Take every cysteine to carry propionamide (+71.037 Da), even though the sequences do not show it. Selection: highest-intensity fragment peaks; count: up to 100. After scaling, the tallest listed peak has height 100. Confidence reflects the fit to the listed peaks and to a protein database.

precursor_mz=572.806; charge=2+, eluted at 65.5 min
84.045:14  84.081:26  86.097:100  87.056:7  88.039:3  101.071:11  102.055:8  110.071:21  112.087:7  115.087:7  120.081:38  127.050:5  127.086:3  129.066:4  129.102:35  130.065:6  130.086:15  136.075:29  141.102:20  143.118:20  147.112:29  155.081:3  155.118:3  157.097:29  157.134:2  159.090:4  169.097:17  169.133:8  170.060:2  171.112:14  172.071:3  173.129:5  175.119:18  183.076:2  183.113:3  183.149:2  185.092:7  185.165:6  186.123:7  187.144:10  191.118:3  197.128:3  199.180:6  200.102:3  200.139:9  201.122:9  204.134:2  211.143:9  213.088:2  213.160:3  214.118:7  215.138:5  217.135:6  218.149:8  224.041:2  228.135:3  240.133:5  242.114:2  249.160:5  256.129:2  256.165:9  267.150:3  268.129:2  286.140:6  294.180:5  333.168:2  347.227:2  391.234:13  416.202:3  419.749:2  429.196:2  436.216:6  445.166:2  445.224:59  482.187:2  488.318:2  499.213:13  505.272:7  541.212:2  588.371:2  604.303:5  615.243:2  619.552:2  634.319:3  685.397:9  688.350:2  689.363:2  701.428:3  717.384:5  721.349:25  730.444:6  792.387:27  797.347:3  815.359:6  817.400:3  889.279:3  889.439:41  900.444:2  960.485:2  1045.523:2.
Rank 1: VGVPASENPFK (prob. 99%)
Elemental formula: C52H81N13O16
Calculated monoisotopic mass: 1143.5924 Da
Share of listed intensity explained: 44%
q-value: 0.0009
From protein: Guanine nucleotide-binding protein G(I)/G(S)/G(O) subunit gamma-7 (GNG7, O60262)
Location: 50-60
Organism: Homo sapiens
Measured neutral mass: 1143.597 Da
Order not fixed by the main ion series: none
Marked peaks: 147.112 is y1, 294.180 is y2, 391.234 is y3, 505.272 is y4, 634.319 is y5, 721.349 is y6, 792.387 is y7, 889.439 is y8, 445.224 is y8++, 1045.523 is y10, 157.097 is b2, 256.165 is b3, 130.086 is y1-NH3, 436.216 is y8-H2O++, 129.102 is a2, 256.129 is internal PAS, 499.213 is internal PASEN, 84.045 is imm E-H2O, 84.081 is imm K-NH3, 87.056 is imm N, 102.055 is imm E, 120.081 is imm F

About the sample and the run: Sample: Homo sapiens. Recorded for this sample: material: brain tissue, Brodmann area 39; extract: sarkosyl-insoluble fraction; clinical group: corticobasal degeneration. Proteolysis: trypsin. Peptides were fragmented with HCD and the spectra were recorded on Q Exactive HF.